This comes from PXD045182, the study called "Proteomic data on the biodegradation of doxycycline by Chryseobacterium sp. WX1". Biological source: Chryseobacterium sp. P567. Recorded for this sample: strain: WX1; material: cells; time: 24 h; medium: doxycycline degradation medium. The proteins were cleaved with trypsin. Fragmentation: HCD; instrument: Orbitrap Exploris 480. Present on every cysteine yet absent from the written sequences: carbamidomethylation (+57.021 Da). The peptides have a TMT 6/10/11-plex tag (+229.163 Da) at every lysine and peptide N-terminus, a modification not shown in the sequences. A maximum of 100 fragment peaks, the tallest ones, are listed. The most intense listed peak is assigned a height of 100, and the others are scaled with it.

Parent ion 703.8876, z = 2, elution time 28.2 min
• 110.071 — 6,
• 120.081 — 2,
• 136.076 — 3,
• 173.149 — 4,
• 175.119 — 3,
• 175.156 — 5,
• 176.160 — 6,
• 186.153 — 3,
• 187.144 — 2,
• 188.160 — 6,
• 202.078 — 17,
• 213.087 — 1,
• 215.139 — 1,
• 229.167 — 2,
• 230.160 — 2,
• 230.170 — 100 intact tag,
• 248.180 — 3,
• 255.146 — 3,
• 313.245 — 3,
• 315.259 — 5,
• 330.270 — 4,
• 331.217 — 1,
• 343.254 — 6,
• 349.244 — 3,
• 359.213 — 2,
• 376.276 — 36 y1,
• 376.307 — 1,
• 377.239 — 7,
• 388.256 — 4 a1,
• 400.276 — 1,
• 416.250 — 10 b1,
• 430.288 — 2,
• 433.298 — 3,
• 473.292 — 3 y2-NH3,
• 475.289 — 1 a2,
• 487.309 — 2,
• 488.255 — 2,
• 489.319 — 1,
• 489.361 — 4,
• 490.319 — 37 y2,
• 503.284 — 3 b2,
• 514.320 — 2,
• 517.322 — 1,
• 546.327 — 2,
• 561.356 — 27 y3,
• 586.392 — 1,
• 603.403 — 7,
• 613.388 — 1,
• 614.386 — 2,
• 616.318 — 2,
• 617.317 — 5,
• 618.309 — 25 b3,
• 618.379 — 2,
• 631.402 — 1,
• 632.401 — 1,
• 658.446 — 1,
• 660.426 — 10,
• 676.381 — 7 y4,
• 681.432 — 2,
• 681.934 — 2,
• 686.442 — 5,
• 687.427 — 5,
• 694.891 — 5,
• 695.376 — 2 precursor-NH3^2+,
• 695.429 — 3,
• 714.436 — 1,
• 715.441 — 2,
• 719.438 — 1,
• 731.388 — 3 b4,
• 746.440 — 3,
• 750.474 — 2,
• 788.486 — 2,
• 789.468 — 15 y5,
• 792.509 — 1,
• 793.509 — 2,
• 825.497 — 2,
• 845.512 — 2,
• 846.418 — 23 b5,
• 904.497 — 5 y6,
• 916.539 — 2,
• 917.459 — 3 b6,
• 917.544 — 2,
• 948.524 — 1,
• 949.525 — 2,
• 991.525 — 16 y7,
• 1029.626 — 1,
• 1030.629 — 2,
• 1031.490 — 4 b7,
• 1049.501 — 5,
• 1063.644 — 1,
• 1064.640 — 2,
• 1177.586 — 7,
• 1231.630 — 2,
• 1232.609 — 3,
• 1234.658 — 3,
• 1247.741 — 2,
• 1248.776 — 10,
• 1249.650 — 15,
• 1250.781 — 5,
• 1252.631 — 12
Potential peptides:
1. WSDLDANK	99%
Mods: only the fixed ones
Chemical formula: C57[13C]8H101N13[15N]2O19
Theoretical neutral mass: 1405.7607 Da
Intensity explained: 54%
Bond coverage: 7 of 7
Measured neutral mass: 1405.761 Da